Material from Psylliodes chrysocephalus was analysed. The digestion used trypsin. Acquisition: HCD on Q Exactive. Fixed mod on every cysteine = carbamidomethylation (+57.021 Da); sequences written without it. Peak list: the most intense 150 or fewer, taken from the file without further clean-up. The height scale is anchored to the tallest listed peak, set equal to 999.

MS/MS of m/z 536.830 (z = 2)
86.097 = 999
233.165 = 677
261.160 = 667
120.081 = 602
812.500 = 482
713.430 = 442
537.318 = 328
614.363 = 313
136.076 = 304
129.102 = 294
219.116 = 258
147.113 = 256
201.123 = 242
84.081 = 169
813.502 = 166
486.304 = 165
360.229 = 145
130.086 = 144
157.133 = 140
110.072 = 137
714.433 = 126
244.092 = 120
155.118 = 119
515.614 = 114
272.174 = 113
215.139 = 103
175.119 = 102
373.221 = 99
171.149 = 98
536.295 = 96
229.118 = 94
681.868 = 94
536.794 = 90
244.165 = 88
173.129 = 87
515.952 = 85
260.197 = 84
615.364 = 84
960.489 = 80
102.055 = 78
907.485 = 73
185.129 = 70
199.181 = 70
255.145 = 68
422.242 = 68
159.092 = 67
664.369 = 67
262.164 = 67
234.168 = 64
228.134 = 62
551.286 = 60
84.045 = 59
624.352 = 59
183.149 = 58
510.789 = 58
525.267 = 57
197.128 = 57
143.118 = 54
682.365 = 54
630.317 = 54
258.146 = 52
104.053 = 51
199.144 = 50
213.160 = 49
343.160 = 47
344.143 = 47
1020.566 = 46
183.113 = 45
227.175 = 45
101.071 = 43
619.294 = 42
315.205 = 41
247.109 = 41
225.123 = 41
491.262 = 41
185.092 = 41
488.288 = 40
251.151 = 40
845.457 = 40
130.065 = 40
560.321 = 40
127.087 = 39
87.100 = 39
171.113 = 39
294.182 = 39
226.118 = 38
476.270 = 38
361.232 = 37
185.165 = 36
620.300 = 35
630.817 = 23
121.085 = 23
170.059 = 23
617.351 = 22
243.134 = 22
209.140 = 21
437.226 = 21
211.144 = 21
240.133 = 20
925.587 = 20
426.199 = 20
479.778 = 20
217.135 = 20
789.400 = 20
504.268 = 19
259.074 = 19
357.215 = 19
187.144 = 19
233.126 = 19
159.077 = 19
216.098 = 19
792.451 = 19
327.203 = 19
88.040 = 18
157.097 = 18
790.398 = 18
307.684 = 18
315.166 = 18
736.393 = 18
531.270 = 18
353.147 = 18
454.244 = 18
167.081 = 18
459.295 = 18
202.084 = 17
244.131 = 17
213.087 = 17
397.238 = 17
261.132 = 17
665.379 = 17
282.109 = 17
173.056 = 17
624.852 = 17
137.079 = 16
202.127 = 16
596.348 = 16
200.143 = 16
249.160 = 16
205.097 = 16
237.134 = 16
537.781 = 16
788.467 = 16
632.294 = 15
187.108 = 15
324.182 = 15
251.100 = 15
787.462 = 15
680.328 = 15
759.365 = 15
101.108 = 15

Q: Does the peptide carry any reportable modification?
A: No.

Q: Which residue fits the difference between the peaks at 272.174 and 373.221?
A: Observed 101.047, residue mass 101.048, matched to threonine (T).

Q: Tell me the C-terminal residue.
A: It is arginine (R).

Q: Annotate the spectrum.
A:
- 84.045: Q-NH3 immonium
- 86.097: L/I immonium
- 87.100: L/I immonium M+1
- 101.071: Q immonium
- 120.081: F immonium
- 121.085: F immonium M+1
- 171.149: int(VV-CO)
- 175.119: y1
- 185.165: int(LV-CO)
- 187.144: int(LT-CO)
- 197.128: int(LT-H2O)
- 199.144: int(VV)
- 213.160: int(LV)
- 215.139: int(LT)
- 228.134: int(VQ)
- 233.165: a2
- 234.168: a2 M+1
- 255.145: y2-NH3
- 261.160: b2
- 262.164: b2 M+1
- 272.174: y2
- 307.684: y5^2+
- 327.203: int(VVQ)
- 357.215: y6^2+
- 360.229: b3
- 361.232: b3 M+1
- 373.221: y3
- 459.295: b4
- 486.304: y4
- 596.348: y5-H2O
- 614.363: y5
- 615.364: y5 M+1
- 713.430: y6
- 714.433: y6 M+1
- 812.500: y7
- 813.502: y7 M+1
- 925.587: y8

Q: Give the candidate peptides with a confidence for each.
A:
#1 FLVVQLTPR [almost certain]

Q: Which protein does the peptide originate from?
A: 26S proteasome non-ATPase regulatory subunit 9 (PSYICH_LOCUS3885, A0A9P0CKW9), residues 179 to 187.

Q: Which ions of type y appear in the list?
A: y1, y2, y3, y4, y5, y6, y7 and y8.